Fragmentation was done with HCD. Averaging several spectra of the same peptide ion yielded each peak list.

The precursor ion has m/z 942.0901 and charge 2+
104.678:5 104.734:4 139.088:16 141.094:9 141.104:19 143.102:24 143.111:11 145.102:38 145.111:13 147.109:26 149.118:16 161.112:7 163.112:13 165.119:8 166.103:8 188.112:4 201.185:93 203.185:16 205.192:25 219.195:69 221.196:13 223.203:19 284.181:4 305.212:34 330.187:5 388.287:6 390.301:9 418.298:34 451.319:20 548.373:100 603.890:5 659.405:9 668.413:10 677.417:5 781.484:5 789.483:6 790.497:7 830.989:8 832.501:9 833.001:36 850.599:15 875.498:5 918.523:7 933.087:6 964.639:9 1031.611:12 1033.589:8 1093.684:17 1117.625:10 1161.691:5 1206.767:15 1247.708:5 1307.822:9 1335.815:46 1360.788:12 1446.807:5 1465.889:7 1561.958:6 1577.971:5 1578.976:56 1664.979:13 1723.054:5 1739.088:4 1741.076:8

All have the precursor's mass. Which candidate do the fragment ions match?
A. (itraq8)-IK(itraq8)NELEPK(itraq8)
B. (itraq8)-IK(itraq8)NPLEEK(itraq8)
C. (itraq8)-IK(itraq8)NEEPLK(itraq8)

Choose A, (itraq8)-IK(itraq8)NELEPK(itraq8). Matched fragment ions of the b and y series: 14 for A, 6 for B and 8 for C.

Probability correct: 99%
What each peak is:
| m/z | ion |
|---|---|
| 451.319 | y1 |
| 548.373 | y2 |
| 677.417 | y3 |
| 790.497 | y4 |
| 1033.589 | y6 |
| 1465.889 | y7 |
| 418.298 | b1 |
| 850.599 | b2 |
| 964.639 | b3 |
| 1093.684 | b4 |
| 1206.767 | b5 |
| 603.890 | b5²⁺ |
| 1335.815 | b6 |
| 668.413 | b6²⁺ |
| 659.405 | y3-H2O |
| 390.301 | a1 |
| 1307.822 | a6 |
| 933.087 | p-H2O²⁺ |
| 789.483 | K(itraq8)NEL internal |
| 305.212 | whole tag |